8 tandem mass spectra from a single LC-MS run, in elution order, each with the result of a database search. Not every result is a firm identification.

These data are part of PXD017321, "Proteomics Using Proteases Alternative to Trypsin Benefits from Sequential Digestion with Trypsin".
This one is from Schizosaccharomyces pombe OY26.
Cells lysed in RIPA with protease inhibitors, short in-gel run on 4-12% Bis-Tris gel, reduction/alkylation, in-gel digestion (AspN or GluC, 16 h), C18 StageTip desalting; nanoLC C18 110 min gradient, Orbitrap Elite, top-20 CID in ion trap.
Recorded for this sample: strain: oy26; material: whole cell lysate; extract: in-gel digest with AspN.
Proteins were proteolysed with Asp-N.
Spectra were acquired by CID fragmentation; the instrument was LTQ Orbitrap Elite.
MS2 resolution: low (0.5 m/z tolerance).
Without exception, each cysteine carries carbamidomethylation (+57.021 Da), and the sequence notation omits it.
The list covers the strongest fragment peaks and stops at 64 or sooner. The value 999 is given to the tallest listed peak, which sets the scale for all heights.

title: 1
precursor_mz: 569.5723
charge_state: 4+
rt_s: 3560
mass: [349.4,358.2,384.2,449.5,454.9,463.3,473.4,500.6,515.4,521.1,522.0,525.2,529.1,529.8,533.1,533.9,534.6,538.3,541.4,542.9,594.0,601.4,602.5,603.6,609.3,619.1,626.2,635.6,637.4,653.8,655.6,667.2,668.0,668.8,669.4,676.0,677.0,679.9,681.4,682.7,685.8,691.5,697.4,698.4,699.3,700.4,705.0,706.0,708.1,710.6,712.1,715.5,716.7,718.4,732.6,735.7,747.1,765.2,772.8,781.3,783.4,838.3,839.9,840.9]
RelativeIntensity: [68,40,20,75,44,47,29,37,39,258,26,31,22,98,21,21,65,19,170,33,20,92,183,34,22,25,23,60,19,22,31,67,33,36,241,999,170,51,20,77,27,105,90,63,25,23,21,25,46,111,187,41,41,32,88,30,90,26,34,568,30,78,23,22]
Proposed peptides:
1. AAKTTKNPLFVSRPRSFGIGQ (very high)
Molecular formula: C102H167N31O28
Species: Schizosaccharomyces pombe
Annotated peaks: 602.5: y11++; 676.0: y12++; 732.6: y13++; 781.3: y14++; 669.4: y18+++; 712.1: y19+++; 473.4: b5; 601.4: b6; 715.5: b7; 691.5: b19+++; 710.6: b20+++; 697.4: b7-H2O; 521.1: y5 or y14+++

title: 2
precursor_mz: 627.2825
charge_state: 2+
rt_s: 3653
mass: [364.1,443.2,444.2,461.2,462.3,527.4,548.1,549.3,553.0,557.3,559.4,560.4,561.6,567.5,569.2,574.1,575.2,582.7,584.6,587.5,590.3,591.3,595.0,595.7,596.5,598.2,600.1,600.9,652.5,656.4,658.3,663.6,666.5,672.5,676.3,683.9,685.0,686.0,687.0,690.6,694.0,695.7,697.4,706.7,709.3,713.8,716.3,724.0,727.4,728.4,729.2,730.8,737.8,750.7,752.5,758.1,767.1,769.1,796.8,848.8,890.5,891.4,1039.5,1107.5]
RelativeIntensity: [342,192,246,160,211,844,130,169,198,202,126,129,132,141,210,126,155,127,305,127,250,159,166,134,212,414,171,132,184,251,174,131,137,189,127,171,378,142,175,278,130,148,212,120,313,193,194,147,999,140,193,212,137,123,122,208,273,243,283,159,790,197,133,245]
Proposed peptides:
1. DVDARVAYGCQ (very high)
Molecular formula: C51H80N16O19S
Species: Schizosaccharomyces pombe
Annotated peaks: 364.1: y3; 527.4: y4; 598.2: y5; 697.4: y6; 1039.5: y9; 557.3: b5; 656.4: b6; 727.4: b7; 890.5: b8; 1107.5: b10; 728.4: b7 13C; 891.4: b8 13C

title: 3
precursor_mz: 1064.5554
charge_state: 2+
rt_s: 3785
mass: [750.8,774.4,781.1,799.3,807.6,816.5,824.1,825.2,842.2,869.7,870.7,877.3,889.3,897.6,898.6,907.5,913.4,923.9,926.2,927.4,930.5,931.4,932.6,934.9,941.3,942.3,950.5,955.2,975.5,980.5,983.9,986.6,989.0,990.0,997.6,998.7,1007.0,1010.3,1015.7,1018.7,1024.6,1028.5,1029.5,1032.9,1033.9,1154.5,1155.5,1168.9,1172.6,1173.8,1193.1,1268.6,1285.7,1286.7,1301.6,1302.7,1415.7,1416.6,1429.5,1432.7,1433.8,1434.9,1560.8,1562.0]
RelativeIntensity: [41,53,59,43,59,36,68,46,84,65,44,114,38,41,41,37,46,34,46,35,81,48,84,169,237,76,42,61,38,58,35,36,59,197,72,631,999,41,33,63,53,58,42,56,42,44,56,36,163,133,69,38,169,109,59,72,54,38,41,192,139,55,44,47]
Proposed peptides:
1. DGCYAKFLNKRGSLQEKL isolated at M+1 (very high)
Molecular formula: C93H151N27O28S
Annotated peaks: 774.4: y7; 930.5: y8; 1172.6: y10; 1285.7: y11; 1432.7: y12; 1560.8: y13; 1007.0: y17++; 842.2: b7; 934.9: b16++; 998.7: b17++; 913.4: y8-NH3; 1154.5: y10-H2O; 1415.7: y12-NH3; 931.4: y8 13C; 1286.7: y11 13C; 1416.6: y12-NH3 13C; 1433.8: y12 13C

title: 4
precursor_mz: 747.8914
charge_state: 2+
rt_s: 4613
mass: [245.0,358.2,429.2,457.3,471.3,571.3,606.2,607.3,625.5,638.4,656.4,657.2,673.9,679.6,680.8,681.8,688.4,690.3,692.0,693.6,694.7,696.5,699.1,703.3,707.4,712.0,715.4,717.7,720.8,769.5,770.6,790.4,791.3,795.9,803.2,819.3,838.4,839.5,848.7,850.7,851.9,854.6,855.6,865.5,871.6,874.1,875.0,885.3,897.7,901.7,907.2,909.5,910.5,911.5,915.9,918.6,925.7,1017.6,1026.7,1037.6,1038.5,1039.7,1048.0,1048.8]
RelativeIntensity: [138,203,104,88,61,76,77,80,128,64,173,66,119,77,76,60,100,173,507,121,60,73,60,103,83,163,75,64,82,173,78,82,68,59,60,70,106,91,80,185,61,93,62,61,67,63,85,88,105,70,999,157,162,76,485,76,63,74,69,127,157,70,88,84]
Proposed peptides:
1. DEIVKALKEN(+0.98)SFT (high)
Molecular formula: C66H107N15O24
Species: Schizosaccharomyces pombe
Annotated peaks: 839.5: y7; 910.5: y8; 1038.5: y9; 245.0: b2; 358.2: b3; 457.3: b4; 656.4: b6; 769.5: b7; 897.7: b8; 1026.7: b9; 688.4: b12++; 638.4: b6-H2O; 429.2: a4; 657.2: b6 13C; 770.6: b7 13C; 911.5: y8 13C

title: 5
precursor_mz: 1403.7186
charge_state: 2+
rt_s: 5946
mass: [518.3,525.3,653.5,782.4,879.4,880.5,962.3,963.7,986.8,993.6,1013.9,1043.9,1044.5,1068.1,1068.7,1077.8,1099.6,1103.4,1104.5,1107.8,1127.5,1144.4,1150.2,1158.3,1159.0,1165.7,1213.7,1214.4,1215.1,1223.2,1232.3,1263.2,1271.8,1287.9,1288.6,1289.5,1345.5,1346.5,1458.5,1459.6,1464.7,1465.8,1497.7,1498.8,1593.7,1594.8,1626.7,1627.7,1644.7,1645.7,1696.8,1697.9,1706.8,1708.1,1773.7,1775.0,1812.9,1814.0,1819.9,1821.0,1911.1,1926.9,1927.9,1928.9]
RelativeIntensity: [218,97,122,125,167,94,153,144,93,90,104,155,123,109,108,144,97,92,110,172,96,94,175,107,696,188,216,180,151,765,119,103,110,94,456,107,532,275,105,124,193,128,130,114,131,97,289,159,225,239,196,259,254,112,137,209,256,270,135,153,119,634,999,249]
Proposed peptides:
1. DDAKLKEWIIEREWNPEYKPFV isolated at M+1 (high)
2. DDAKLKEWIIEREWN(+0.98)PEYKPFV (very low)
Molecular formula: C132H193N31O37
Species: Schizosaccharomyces pombe
Annotated peaks (best match): 879.4: y7; 993.6: y8; 1464.7: y11; 1593.7: y12; 1706.8: y13; 1819.9: y14; 1288.6: y20++; 1345.5: y21++; 1099.6: b9; 1497.7: b12; 1626.7: b13; 1812.9: b14; 1926.9: b15; 1159.0: b18++; 525.3: b5-H2O; 653.5: y5 or b6-H2O; 782.4: y6 or b7-H2O; 1068.1: y16++ or b17-H2O++; 880.5: y7 13C; 1465.8: y11 13C; 1498.8: b12 13C; 1594.8: y12 13C; 1627.7: b13 13C; 1814.0: b14 13C; 1821.0: y14 13C

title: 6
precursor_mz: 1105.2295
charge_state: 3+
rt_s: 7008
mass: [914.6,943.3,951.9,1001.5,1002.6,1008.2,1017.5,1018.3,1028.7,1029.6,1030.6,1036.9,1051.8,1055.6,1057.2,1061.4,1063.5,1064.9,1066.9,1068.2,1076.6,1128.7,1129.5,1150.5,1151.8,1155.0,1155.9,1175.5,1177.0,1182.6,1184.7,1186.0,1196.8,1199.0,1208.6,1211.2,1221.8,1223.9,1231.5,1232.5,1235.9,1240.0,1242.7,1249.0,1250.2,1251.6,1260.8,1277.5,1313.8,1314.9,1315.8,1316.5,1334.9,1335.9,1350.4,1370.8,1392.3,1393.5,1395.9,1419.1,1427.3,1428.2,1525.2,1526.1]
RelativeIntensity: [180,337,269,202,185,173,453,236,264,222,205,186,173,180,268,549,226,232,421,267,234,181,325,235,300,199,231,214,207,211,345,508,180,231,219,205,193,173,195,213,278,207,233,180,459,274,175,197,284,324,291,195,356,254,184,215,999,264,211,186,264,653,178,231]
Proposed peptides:
1. DFEYQ(+0.98)MEIAKKLTCAAVAIKRAEDAPVMI isolated at M+1 (low)
2. DFEYQMEIAKKLTCAAVAIKRAEDAPVMI isolated at M+2 (very low)
Species: Schizosaccharomyces pombe
Annotated peaks (best match): 1001.5: y9; 1129.5: y10; 1242.7: y11; 1313.8: y12; 1128.7: y21++; 1334.9: b23++; 1392.3: b24++; 1428.2: b25++; 1061.4: b28+++; 1017.5: y27+++ or b27+++; 1526.1: y27++ or b27++

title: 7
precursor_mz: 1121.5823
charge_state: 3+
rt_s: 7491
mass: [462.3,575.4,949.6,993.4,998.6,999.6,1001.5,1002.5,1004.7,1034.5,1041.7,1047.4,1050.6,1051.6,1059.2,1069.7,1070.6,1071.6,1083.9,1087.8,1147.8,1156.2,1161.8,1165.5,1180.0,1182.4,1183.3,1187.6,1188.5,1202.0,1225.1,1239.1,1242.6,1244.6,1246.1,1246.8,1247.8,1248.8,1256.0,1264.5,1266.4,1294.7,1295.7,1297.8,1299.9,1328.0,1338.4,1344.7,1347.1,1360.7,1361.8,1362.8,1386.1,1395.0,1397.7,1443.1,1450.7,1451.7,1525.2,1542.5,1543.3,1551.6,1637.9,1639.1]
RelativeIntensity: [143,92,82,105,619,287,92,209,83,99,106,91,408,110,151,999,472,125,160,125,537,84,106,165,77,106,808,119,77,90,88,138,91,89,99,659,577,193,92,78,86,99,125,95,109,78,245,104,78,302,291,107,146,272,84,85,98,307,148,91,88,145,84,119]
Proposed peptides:
1. DVIWRQSIAPETSQLNYN(+0.98)PVTNFIITVDK (moderate)
2. DVIWRQSIAPETSQ(+0.98)LNYNPVTNFIITVDK (very low)
3. DVIWRQSIAPETSQLN(+0.98)YNPVTNFIITVDK (very low)
Species: Schizosaccharomyces pombe
Annotated peaks (best match): 462.3: y4; 575.4: y5; 949.6: y8; 1050.6: y9; 1246.8: y11; 1361.8: y12; 1034.5: y18++; 1147.8: y20++; 1183.3: y21++; 1347.1: y24++; 998.6: b8; 1069.7: b9; 1295.7: b11; 1001.5: b17++; 1059.2: b18++; 1264.5: b22++; 1395.0: b24++; 1451.7: b25++; 1551.6: b27++; 1542.5: b27-H2O++; 1338.4: b23++ or y24-H2O++; 999.6: b8 13C; 1070.6: b9 13C; 1247.8: y11 13C; 1362.8: y12 13C

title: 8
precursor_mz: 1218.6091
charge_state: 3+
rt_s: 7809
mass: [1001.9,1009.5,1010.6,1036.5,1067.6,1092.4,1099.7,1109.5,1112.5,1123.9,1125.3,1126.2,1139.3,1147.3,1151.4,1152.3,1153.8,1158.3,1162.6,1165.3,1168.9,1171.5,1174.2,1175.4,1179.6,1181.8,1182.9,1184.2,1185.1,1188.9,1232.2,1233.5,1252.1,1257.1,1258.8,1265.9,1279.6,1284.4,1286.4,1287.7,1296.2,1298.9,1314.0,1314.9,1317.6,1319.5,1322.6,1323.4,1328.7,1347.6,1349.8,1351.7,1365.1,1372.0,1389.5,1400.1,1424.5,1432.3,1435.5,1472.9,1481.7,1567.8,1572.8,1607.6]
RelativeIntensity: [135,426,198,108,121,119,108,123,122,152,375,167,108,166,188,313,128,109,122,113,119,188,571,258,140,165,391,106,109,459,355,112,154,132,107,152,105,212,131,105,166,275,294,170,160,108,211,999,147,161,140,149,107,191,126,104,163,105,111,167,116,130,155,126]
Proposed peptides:
1. DAQELLEKFYIGNLLRTEDGPQLPTTGAAAGGSGY isolated at M+1 (low)
Annotated peaks: 1009.5: y12; 1347.6: y15; 1123.9: y23++; 1152.3: y24++; 1067.6: b18++; 1125.3: b19++; 1153.8: b20++; 1607.6: b30++; 1010.6: y12 13C